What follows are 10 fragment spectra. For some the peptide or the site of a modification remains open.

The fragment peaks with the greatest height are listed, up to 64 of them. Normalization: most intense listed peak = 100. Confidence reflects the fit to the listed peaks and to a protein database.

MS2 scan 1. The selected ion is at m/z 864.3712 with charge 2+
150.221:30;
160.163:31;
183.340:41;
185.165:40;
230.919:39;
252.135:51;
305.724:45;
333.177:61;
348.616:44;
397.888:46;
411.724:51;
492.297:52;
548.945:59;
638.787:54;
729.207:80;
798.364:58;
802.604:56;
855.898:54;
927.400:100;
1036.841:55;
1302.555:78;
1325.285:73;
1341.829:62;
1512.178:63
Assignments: 333.177: y3 +DAK, 798.364: y7, 927.400: y8 +E
Best hit: ISDNNEQETSNYDAK [about even]

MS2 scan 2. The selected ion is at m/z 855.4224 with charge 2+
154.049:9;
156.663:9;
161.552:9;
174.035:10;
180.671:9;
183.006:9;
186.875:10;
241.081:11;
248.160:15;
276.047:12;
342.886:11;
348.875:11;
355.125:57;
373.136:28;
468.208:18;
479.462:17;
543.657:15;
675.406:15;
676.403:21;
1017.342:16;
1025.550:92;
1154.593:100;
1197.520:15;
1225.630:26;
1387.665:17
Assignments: 248.160: y2 +TK, 675.406: y6, 373.136: b3 +EEN, 241.081: b2-18, 355.125: b3-18, 468.208: b4-18
Best hit: EENLAEWYSQVITK [about even]

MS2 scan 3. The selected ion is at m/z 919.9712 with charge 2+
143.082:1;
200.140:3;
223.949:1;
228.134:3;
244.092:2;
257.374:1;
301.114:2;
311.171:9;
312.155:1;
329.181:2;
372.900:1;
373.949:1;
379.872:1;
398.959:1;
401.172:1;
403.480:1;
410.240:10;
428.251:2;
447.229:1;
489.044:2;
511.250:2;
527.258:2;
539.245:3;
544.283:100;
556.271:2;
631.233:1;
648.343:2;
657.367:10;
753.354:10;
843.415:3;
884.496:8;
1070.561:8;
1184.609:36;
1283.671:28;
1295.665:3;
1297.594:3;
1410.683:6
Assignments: 447.229: y4, 544.283: y5 +P, 657.367: y6 +I, 884.496: y8 +NL, 1070.561: y10 +GE, 1184.609: y11 +N, 1283.671: y12 +V, 143.082: b2 +AA, 556.271: b6, 1295.665: b13, 527.258: y5-17, 539.245: b6-17, 200.140: int. NL-28, 228.134: int. NL, 244.092: int. EN, 301.114: int. ENG
Best hit: AAENGLVNGENLIPNGTR [highly likely]
Protein match: Actin-histidine N-methyltransferase (Setd3, Q91WC0)

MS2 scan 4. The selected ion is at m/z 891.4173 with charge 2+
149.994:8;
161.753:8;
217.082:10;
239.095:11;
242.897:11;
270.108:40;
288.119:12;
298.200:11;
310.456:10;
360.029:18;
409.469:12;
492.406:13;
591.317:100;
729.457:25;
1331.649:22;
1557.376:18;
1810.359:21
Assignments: 591.317: y5, 1331.649: y12, 217.082: b2 +DT, 288.119: b3 +A, 270.108: b3-18
Best hit: DTAYPETNDAIPM(+15.99)ISK [highly likely]
Protein match: Structural maintenance of chromosomes protein 3 (Smc3, Q9CW03)

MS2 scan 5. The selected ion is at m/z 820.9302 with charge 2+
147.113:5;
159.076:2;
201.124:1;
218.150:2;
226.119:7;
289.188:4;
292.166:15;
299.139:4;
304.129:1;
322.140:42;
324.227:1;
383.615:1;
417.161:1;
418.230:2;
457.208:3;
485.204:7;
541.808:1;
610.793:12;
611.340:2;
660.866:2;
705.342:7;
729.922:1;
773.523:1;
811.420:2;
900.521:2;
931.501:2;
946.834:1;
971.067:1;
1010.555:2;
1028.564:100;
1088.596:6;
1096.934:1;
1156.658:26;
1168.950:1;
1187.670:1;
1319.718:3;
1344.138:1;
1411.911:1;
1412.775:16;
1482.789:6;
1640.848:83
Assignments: 147.113: y1 +K, 218.150: y2 +A, 289.188: y3 +A, 418.230: y4 +E, 705.342: y7 +SAE, 1028.564: y10 +PLL, 1156.658: y11 +K, 1319.718: y12 +Y, 1482.789: y13 +Y, 159.076: b2 +SA, 322.140: b3 +Y, 485.204: b4 +Y, 201.124: y2-17, 1010.555: y10-18, 304.129: b3-18, 457.208: a4, 1640.848: p, 292.166: int. YK, 324.227: int. PLL, 417.161: int. SAEE, 611.340: int. PLLSAE
Best hit: SAYYKPLLSAEEAAK [almost certain]
Protein match: Staphylococcal nuclease domain-containing protein 1 (Snd1, Q78PY7)

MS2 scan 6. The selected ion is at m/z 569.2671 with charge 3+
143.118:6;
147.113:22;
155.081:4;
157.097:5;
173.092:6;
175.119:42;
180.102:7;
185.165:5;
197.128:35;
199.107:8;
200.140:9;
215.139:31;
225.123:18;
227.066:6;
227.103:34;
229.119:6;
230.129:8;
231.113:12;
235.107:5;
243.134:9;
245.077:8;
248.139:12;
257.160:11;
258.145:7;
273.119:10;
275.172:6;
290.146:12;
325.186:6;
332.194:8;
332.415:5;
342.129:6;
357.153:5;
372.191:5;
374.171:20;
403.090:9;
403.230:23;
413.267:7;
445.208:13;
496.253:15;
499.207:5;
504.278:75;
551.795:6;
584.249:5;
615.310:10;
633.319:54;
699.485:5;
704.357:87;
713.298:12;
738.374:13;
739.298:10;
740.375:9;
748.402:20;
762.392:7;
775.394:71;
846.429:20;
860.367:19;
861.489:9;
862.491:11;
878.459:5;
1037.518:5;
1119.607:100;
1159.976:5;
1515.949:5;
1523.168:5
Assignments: 175.119: y1 +R, 290.146: y2 +D, 403.230: y3 +L, 504.278: y4 +T, 633.319: y5 +E, 704.357: y6 +A, 775.394: y7 +A, 846.429: y8 +A, 243.134: b2 +EL, 713.298: b6, 860.367: b7 +F, 273.119: y2-17, 615.310: y5-18, 225.123: b2-18, 215.139: a2, 199.107: int. PE-28, 227.066: int. ED-18, 227.103: int. PE, 229.119: int. LD, 245.077: int. ED, 342.129: int. EDP, 374.171: int. PEF, 445.208: int. PEFA
Best hit: ELEDPEFAAAETLDR [almost certain]
Protein match: Spermatogenesis-associated serine-rich protein 2 (Spats2, Q8K1N4)

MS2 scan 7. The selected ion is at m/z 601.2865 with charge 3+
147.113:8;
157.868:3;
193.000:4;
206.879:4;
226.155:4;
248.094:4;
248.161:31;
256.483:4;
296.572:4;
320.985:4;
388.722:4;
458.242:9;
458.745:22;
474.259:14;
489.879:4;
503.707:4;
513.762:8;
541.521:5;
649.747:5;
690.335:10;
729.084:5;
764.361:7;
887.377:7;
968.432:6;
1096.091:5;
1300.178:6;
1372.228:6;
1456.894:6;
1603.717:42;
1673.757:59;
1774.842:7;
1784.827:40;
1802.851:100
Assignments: 147.113: y1 +K, 248.161: y2 +T, 474.259: y4 +PE, 690.335: y6 +SE, 458.242: y8^2 +PK, 1673.757: y16, 887.377: b9, 513.762: y9-18^2
Best hit: KAAADDGEEPKSEPETK [highly likely]
Protein match: DNA repair nuclease/redox regulator APEX1 (Apex1, P28352)

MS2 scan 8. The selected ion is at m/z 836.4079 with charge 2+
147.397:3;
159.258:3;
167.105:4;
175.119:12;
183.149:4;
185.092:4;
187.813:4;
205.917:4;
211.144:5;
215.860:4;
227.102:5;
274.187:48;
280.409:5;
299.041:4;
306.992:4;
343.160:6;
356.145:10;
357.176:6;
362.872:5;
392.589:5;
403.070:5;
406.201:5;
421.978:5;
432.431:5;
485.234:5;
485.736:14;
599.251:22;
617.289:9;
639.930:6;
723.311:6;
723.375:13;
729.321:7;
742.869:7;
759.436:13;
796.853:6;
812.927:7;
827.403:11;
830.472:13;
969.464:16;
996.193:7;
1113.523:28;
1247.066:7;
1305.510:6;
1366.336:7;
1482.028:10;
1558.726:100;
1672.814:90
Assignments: 175.119: y1 +R, 274.187: y2 +V, 759.436: y7, 830.472: y8 +A, 1558.726: y14, 211.144: b2 +IP, 183.149: a2, 827.403: p-18^2, 356.145: int. PEE
Best hit: IPEEEDEAASVLDVR [highly likely]
Protein match: REST corepressor 1 (Rcor1, Q8CFE3)

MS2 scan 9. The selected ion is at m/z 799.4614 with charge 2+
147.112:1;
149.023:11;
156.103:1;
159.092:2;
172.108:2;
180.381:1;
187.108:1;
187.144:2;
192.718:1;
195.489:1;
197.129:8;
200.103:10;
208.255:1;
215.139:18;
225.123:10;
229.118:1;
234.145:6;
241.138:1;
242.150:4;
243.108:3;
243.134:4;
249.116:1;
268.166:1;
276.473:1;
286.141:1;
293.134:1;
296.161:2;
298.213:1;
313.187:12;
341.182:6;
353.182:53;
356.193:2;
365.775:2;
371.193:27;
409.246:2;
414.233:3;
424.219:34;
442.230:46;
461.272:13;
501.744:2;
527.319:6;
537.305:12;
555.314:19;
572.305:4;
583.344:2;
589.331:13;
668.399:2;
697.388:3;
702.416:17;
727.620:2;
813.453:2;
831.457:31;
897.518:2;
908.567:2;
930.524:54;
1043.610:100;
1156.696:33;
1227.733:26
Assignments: 147.112: y1 +K, 1043.610: y10, 1156.696: y11 +L, 442.230: b4, 555.314: b5 +L, 697.388: b7 +AA, 424.219: b4-18, 537.305: b5-18, 414.233: a4, 527.319: a5, 313.187: int. PSK, 341.182: int. PKD, 371.193: int. DLAA
Best hit: TPKDLAAPSKSLELK [highly likely]
Protein match: Glutathione S-transferase C-terminal domain-containing protein (Gstcd, Q5RL51)

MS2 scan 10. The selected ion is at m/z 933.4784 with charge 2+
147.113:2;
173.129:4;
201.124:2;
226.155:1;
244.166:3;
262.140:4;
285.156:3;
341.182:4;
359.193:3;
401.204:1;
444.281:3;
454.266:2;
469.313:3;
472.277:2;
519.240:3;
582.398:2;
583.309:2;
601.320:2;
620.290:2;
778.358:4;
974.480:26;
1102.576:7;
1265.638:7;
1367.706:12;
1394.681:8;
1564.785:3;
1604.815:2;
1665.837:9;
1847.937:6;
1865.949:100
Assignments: 147.113: y1 +K, 262.140: y2 +D, 519.240: y5 +GAE, 620.290: y6 +T, 778.358: y8 +SA, 974.480: y10 +PV, 1102.576: y11 +K, 1265.638: y12 +Y, 1394.681: y13 +E, 1564.785: y15 +GI, 1665.837: y16 +T, 201.124: b2 +SL, 359.193: b4 +TG, 472.277: b5 +I, 601.320: b6 +E, 1604.815: b16, 341.182: b4-18, 454.266: b5-18, 583.309: b6-18, 173.129: a2, 444.281: a5, 1865.949: p, 226.155: int. KP, 401.204: int. TGIE
Best hit: SLTGIEYKPVSATGAEDK [almost certain]
Protein match: Bifunctional glutamate/proline--tRNA ligase (Eprs1, Q8CGC7)

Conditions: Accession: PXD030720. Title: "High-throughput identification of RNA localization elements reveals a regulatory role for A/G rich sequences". Source organism: Mus musculus. Proteins were cut into peptides with trypsin. The instrument in this experiment was Q Exactive HF. Note that fragments of known charge are reported as if singly charged.